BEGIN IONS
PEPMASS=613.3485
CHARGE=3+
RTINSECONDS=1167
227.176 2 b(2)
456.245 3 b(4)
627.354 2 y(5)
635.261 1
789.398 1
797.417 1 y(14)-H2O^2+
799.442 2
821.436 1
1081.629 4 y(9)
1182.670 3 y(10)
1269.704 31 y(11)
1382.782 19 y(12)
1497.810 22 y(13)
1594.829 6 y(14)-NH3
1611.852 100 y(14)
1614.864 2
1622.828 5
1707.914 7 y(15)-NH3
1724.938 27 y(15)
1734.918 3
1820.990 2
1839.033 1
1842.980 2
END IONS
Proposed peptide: LLNDISTALRNPNIQR, probability 0.99
PTMs: none
Chemical formula: C78H136N26O25
Monoisotopic mass: 1837.0170 Da
Error: +3.6 ppm
Backbone bonds with an ion: 8 of 15
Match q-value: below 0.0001
Organism: Mus musculus
Measured neutral mass: 1837.024 Da

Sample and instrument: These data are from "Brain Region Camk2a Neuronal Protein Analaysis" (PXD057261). Species of origin: Mus musculus. The protease here was trypsin. Instrument used: timsTOF Pro.